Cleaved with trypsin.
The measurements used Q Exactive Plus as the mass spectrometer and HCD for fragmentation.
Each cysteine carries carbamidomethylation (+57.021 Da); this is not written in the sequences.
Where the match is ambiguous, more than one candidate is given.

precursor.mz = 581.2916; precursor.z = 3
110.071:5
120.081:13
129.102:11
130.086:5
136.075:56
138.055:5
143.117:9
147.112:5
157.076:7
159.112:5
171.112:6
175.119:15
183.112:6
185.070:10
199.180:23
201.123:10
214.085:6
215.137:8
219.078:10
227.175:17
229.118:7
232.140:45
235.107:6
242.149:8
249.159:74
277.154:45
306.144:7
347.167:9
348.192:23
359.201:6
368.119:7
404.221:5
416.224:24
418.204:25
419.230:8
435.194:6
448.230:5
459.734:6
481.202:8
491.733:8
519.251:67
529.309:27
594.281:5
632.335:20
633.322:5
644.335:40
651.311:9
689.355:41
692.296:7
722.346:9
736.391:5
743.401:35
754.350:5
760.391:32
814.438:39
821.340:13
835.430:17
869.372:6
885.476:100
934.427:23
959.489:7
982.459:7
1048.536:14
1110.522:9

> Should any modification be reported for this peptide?
Yes; deamidation on N3 and oxidation on M9.

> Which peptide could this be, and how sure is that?
IDN(deam)HIGIAM(ox)AGLTADGR
Chance of being right: 95%

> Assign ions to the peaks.
* 110.071 = immonium H
* 175.119 = y1
* 201.123 = a2
* 229.118 = b2
* 232.140 = y2
* 242.149 = internal GIA
* 347.167 = y3
* 368.119 = internal DN(deam)H
* 418.204 = y4
* 481.202 = b4
* 491.733 = b9++
* 519.251 = y5
* 594.281 = b5
* 632.335 = y6
* 651.311 = b6
* 689.355 = y7
* 760.391 = y8
* 835.430 = b8
* 982.459 = b9
* 1110.522 = b11